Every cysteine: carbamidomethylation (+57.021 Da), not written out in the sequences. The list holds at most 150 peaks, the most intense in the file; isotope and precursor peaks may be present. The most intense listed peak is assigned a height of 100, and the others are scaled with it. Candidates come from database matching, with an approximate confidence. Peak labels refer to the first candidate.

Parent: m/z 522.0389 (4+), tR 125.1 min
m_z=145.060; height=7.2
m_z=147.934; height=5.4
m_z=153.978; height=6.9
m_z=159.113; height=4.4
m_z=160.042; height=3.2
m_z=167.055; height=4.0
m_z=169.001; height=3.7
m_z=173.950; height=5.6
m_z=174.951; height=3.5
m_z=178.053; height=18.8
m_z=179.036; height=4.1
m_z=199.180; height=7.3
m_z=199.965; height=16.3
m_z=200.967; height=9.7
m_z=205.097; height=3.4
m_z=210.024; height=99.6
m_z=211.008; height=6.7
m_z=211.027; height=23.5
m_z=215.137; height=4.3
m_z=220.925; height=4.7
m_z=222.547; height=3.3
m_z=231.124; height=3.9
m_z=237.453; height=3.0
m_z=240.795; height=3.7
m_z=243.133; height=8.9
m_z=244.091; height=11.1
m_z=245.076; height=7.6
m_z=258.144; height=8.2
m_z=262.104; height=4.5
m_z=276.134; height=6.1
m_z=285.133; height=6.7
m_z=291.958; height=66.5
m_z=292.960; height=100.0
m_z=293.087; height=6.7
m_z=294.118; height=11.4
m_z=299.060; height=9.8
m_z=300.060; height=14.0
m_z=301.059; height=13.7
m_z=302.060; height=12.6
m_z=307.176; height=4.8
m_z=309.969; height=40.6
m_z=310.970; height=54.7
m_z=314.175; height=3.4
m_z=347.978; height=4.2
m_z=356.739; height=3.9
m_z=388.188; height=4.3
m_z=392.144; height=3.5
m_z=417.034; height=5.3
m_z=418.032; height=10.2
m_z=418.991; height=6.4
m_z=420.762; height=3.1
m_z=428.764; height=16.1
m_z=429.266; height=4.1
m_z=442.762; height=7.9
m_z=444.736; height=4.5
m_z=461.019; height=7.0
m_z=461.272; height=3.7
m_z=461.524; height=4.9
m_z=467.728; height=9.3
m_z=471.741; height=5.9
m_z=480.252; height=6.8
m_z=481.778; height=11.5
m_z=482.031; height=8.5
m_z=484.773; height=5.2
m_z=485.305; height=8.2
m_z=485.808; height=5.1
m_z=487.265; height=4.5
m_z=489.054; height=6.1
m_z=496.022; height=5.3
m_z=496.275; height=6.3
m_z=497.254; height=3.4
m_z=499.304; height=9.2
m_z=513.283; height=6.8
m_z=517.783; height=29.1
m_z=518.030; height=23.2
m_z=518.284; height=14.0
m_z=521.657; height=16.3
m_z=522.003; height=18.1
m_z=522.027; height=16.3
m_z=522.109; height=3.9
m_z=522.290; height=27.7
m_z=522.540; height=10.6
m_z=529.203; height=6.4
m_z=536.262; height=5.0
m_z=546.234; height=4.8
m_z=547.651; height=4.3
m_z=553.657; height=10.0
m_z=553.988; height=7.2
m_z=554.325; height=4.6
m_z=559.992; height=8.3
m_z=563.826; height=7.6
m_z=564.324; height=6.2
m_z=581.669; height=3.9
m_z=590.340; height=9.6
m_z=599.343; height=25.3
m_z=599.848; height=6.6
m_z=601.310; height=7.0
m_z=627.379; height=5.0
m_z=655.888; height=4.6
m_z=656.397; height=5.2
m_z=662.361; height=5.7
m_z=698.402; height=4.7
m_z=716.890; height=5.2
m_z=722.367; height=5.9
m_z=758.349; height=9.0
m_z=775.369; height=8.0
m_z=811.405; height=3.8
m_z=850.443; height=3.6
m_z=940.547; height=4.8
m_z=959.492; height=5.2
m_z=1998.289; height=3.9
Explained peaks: 262.104 [y2 +QD]; 546.234 [y4 +HF]; 775.369 [y6 +TK]; 388.188 [y6^2]; 444.736 [y7^2 +L]; 959.492 [y8 +A]; 480.252 [y8^2]; 601.310 [y10^2 +LE]; 722.367 [y12^2 +EL]; 850.443 [y14^2 +KQ]; 145.060 [b2 +SG]; 258.144 [b3 +L]; 442.762 [b8^2]; 499.304 [b9^2 +L]; 563.826 [b10^2 +E]; 599.343 [b11^2 +A]; 655.888 [b12^2 +L]; 244.091 [y2-H2O]; 245.076 [y2-NH3]; 392.144 [y3-NH3]; 529.203 [y4-NH3]; 758.349 [y6-NH3]; 471.741 [y8-NH3^2]; 536.262 [y9-NH3^2]; 590.340 [b11-H2O^2]; 517.783 [precursor-NH3^4]; 518.030 [precursor-NH3^4 M+1]; 518.284 [precursor-NH3^4 M+2]; 564.324 [b10^2 M+1]; 599.848 [b11^2 M+1]
Proposed peptide: SGLKKQELLEALTKHFQD (confidence 99%)
Modifications: none | Bonds covered: 11 of 17 | From protein: X-ray repair cross-complementing protein 6 (XRCC6, P12956) | Taxon: Homo sapiens | Precursor neutral mass: 2084.126 Da

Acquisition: Species in the dataset: Homo sapiens and Mus musculus. Proteins were digested with trypsin. What were the spectra measured on? Q Exactive.